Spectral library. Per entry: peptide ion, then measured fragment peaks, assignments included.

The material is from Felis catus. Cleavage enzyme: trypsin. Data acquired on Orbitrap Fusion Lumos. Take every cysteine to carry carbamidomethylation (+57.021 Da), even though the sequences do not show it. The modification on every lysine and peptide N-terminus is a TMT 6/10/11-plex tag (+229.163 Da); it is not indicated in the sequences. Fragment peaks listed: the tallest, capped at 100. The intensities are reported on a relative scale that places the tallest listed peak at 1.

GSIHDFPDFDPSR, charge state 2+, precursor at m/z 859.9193
mz: 110.071, i: 0.062, annotation: imm H
mz: 110.606, i: 0.049
mz: 112.087, i: 0.062, annotation: imm R-NH3
mz: 118.412, i: 0.056
mz: 133.055, i: 0.059
mz: 149.996, i: 0.058
mz: 161.579, i: 0.076
mz: 173.044, i: 0.074
mz: 175.118, i: 0.430, annotation: y1
mz: 178.239, i: 0.114
mz: 193.275, i: 0.064
mz: 201.240, i: 0.079
mz: 207.708, i: 0.071
mz: 217.468, i: 0.065
mz: 225.465, i: 0.074
mz: 230.169, i: 0.574, annotation: whole tag
mz: 259.196, i: 0.128, annotation: a1
mz: 287.191, i: 0.553, annotation: b1
mz: 329.156, i: 0.107
mz: 336.229, i: 0.071
mz: 346.182, i: 0.103
mz: 347.710, i: 0.076
mz: 359.203, i: 0.907, annotation: y3
mz: 372.280, i: 0.364
mz: 393.027, i: 0.078
mz: 400.275, i: 0.540
mz: 459.311, i: 0.124, annotation: a3
mz: 477.221, i: 0.099
mz: 487.304, i: 0.097, annotation: b3
mz: 513.358, i: 0.491
mz: 562.597, i: 0.081
mz: 584.395, i: 0.407
mz: 621.301, i: 0.114, annotation: y5
mz: 624.367, i: 0.137, annotation: b4
mz: 655.435, i: 0.152
mz: 679.321, i: 0.080
mz: 739.390, i: 0.417, annotation: b5
mz: 770.460, i: 0.652
mz: 821.394, i: 0.238
mz: 838.433, i: 0.088
mz: 851.437, i: 0.229
mz: 883.837, i: 0.087
mz: 886.469, i: 0.142
mz: 899.500, i: 0.268
mz: 950.434, i: 1.000
mz: 968.516, i: 0.097
mz: 980.444, i: 0.098, annotation: y8
mz: 981.451, i: 0.181
mz: 986.533, i: 0.163
mz: 1065.458, i: 0.259
mz: 1085.601, i: 0.133
mz: 1098.208, i: 0.084
mz: 1136.496, i: 0.358
mz: 1142.621, i: 0.143
mz: 1207.535, i: 0.409
mz: 1233.538, i: 0.113
mz: 1320.617, i: 0.428
mz: 1361.638, i: 0.244
mz: 1433.713, i: 0.096
mz: 1490.727, i: 0.142
mz: 1525.290, i: 0.092
mz: 1545.720, i: 0.125
mz: 1561.746, i: 0.334
mz: 1562.751, i: 0.655
mz: 1565.755, i: 0.257
Est. probability: 95%